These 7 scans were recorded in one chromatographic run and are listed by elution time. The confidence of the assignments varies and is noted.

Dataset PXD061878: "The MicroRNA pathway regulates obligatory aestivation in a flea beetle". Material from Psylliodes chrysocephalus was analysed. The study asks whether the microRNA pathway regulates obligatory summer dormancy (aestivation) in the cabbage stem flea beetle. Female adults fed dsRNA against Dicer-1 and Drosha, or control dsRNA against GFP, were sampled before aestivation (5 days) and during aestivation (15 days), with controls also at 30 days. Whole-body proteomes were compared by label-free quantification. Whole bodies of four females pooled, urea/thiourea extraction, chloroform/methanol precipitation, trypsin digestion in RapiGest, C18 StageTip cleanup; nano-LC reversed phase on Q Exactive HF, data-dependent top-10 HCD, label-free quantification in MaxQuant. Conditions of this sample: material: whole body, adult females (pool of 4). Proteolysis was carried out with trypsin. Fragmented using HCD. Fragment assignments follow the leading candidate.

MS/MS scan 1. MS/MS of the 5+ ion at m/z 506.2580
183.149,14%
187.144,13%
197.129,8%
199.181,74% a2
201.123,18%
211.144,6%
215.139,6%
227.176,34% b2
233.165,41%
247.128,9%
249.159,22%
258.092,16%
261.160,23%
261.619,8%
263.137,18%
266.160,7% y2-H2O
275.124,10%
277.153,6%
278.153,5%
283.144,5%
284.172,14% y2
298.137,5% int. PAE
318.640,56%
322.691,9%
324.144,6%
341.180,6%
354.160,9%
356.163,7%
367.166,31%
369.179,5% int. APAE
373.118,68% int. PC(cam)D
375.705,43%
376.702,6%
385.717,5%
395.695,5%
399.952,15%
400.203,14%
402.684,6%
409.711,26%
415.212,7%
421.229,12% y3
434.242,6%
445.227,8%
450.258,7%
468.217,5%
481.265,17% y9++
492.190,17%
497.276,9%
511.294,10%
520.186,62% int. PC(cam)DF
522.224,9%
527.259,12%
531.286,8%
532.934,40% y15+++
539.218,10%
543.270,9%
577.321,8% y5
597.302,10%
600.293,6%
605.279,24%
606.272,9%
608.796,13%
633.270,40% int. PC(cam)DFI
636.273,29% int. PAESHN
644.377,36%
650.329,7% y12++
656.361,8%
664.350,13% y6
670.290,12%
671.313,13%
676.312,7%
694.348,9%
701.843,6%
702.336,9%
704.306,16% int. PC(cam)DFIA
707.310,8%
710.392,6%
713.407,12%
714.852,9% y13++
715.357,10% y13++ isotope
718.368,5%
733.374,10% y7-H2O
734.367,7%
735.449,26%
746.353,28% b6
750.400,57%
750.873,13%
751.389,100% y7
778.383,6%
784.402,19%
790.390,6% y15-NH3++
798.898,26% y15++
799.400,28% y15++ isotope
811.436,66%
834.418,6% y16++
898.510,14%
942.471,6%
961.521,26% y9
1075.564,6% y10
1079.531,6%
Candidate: IIPC(cam)DFIAPAESHNPISSGVHHK selected as M+1 [99%]

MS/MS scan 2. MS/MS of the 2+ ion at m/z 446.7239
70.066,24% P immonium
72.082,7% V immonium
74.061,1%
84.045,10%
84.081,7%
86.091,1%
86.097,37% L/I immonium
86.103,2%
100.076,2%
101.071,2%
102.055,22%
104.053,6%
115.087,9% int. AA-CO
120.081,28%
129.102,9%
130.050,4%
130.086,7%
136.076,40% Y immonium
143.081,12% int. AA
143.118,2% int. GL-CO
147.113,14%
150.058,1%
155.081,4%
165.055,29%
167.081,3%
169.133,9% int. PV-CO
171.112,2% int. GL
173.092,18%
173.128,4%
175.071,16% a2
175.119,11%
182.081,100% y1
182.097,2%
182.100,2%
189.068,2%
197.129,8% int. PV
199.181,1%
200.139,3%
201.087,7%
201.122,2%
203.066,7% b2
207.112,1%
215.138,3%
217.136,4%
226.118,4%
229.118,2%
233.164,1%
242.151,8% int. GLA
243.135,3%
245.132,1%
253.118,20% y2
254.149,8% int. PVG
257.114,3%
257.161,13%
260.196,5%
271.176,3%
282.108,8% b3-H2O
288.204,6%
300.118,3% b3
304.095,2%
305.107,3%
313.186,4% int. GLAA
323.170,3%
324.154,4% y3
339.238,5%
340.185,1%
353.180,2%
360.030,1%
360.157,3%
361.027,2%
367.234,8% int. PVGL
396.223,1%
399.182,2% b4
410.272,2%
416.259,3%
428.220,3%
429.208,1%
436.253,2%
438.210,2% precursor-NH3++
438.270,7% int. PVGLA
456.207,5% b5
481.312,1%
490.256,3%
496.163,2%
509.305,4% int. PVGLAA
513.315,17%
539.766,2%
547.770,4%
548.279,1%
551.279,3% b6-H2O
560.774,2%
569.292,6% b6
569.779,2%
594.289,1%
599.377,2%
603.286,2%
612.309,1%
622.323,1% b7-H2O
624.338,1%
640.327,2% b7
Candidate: DSPVGLAAY [99%]

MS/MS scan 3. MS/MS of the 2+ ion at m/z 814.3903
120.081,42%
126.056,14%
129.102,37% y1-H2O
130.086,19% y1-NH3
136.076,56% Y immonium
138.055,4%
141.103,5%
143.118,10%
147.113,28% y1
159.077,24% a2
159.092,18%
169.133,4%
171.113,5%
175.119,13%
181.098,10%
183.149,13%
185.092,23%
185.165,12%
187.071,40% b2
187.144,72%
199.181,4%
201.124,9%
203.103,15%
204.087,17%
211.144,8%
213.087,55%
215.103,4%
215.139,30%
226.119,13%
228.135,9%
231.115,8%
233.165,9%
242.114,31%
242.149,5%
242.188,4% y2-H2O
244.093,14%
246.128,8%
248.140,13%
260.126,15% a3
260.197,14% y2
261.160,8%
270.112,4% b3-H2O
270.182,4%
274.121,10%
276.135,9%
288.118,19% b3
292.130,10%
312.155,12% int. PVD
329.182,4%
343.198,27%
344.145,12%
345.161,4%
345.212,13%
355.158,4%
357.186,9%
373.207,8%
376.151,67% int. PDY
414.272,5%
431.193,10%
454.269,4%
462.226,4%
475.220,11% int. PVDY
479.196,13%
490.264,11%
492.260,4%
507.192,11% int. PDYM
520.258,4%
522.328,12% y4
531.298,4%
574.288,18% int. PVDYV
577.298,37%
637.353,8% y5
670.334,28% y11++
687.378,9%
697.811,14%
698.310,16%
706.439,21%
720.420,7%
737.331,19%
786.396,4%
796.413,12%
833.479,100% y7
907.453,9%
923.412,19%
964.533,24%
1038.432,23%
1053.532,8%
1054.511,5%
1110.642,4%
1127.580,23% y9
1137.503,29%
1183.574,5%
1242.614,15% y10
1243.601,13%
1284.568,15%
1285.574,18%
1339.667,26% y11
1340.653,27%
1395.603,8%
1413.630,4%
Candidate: DATPDYMPVDYVIK selected as M+1 [99%]

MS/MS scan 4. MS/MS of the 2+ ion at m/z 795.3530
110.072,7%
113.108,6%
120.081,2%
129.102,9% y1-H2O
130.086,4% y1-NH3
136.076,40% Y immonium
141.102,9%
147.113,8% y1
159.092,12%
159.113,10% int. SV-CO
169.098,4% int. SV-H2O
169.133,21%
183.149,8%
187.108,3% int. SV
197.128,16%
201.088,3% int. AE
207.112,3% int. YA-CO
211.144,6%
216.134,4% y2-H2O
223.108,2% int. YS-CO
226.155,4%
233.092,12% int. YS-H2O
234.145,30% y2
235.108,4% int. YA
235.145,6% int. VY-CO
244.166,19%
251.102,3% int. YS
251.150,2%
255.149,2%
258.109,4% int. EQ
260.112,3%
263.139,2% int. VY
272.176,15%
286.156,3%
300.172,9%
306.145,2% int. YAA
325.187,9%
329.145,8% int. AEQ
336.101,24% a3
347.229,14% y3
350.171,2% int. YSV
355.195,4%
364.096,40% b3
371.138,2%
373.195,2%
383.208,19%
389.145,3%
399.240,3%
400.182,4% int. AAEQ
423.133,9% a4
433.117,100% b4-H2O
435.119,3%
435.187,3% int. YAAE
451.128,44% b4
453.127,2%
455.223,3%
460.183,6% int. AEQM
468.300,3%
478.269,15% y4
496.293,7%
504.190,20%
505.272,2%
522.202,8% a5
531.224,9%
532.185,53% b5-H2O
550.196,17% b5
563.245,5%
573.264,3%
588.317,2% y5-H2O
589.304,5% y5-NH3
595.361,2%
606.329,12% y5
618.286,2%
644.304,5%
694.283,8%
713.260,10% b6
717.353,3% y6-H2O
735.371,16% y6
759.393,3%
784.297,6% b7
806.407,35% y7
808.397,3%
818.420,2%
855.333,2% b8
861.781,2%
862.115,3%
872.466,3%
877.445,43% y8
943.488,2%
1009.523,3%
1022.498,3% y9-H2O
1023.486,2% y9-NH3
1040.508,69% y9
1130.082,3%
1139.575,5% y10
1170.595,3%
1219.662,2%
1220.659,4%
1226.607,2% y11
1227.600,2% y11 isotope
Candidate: C(pyrocam)GYSVYAAEQMISK [70%]

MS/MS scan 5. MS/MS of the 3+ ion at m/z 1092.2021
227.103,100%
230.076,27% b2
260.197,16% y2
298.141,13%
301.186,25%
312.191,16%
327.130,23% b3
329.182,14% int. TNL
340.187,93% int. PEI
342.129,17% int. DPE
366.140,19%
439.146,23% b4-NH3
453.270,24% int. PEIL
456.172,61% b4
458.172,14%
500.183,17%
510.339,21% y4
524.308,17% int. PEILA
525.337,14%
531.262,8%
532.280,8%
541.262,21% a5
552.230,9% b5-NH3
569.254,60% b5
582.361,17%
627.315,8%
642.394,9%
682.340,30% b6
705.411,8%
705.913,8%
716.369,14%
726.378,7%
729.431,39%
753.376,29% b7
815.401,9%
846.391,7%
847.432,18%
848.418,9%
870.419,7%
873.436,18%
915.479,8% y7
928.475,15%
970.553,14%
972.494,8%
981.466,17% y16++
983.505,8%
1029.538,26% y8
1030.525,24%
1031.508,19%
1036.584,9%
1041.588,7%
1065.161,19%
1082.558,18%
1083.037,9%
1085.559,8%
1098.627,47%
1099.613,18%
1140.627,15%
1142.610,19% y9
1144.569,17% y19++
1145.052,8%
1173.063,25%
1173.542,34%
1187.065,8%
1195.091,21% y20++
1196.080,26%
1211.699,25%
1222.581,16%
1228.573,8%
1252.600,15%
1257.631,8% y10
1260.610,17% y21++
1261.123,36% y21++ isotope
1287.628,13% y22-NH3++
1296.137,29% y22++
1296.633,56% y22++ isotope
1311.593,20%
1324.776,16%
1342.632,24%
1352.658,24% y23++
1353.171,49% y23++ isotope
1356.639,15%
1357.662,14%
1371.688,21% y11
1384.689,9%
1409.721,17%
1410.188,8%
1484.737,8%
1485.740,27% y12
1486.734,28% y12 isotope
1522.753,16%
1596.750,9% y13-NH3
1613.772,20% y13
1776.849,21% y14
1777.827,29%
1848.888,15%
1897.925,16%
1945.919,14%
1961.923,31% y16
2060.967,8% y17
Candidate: NDPEILAMTNLVNAYQNNDINEFEHILK selected as M+2 [90%]; or NDPEILAMTN(deam)LVNAYQNNDINEFEHILK selected as M+1 [10%]
Deamidation and a 13C precursor both add about 1 Da.

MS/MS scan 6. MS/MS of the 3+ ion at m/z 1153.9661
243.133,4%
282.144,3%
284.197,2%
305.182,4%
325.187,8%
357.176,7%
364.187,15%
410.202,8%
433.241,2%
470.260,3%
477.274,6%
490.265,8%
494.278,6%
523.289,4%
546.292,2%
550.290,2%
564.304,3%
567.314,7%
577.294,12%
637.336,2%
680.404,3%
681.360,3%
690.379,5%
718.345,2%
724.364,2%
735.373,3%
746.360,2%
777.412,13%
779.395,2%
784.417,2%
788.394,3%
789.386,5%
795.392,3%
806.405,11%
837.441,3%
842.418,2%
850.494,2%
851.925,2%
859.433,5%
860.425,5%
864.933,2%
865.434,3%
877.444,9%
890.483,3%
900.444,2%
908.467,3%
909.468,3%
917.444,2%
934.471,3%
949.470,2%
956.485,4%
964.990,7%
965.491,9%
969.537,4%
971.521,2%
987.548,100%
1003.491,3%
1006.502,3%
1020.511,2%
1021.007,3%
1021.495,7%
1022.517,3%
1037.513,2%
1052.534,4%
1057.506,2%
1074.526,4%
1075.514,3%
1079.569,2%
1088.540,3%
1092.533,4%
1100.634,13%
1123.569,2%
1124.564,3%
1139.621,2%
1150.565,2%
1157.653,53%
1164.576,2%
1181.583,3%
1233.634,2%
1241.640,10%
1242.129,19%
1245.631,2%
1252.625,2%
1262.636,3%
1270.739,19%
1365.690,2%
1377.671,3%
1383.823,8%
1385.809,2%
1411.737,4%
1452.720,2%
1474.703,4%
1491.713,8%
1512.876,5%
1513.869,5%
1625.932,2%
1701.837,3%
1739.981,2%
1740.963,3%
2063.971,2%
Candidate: unidentified

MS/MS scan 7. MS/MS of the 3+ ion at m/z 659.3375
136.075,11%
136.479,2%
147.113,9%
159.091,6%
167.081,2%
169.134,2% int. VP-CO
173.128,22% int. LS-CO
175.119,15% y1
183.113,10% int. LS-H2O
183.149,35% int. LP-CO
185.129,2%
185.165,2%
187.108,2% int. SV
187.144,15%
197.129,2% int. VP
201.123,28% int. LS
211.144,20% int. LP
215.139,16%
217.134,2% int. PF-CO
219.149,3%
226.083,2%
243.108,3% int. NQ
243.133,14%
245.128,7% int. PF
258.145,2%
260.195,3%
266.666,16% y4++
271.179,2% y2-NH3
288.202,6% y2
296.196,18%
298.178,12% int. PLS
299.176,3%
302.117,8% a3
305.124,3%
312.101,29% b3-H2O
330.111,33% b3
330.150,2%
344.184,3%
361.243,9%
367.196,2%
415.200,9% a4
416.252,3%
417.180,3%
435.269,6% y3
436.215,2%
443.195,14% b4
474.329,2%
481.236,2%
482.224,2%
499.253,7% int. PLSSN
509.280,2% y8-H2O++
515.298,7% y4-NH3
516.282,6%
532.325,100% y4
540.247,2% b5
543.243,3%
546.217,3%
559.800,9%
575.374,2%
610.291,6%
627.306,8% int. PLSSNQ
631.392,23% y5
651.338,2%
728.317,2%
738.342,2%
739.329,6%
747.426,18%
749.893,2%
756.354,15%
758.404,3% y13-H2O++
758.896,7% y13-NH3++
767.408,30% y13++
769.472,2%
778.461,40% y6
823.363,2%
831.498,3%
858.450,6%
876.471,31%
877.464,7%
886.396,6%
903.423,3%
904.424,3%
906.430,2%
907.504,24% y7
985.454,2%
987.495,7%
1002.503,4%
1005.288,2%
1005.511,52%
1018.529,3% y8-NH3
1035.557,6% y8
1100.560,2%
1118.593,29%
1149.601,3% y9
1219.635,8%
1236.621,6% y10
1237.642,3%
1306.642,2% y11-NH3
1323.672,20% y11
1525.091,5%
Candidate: C(pyrocam)SVLPLSSNQEFVPFIR [70%]